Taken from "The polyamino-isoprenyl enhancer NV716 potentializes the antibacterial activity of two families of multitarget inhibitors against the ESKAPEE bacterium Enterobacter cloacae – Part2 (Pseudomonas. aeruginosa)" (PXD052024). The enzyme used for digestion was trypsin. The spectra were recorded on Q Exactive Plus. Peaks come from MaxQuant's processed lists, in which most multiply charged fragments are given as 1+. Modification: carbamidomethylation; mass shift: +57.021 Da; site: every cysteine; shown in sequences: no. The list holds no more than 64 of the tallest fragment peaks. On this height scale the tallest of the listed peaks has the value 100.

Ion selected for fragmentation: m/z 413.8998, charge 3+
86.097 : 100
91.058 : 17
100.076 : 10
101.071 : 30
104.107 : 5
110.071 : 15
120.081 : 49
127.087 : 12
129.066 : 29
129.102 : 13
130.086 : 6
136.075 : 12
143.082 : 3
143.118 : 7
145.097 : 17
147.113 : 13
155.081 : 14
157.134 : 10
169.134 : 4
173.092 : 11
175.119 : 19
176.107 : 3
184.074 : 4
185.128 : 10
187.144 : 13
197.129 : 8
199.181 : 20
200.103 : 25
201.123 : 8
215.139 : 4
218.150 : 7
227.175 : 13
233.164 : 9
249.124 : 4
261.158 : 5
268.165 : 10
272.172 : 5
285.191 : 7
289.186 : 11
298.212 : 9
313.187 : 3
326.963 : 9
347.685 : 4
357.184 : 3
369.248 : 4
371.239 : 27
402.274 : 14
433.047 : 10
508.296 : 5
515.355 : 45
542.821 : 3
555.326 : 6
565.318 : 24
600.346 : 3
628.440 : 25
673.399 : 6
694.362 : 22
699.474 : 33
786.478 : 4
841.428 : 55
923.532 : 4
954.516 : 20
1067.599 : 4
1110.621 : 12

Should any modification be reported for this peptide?
No reportable modification.

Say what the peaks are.
ion	m/z
y1 +R	175.119
y3 +PV	371.239
y4 +H	508.296
y5 +G	565.318
y6 +E	694.362
y6++	347.685
y7 +F	841.428
y8 +L	954.516
y9 +L	1067.599
b2 +AT	173.092
b2-H2O	155.081
b3-H2O	268.165
a2	145.097
internal-PV-CO	169.134
internal-TL-CO	187.144
internal-PV	197.129
internal-LL-CO	199.181
internal-TL	215.139
internal-LL	227.175
internal-LF-CO	233.164
internal-LF	261.158
immonium L/I	86.097
immonium H	110.071
immonium F	120.081

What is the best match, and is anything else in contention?
ATLLFEGHPVR [99%]

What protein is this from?
2-oxoglutarate dehydrogenase E1 component (sucA, A0A0C7CYR7), residues 610 to 620; number of other genes with the same peptide: 3.

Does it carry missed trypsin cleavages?
No.

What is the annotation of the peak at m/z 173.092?
At m/z 173.092: b2, corresponding to the first 2 residues (AT), charge 1+.

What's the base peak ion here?
m/z 86.097 is labelled immonium L/I, which refers to the immonium ion of leucine or isoleucine.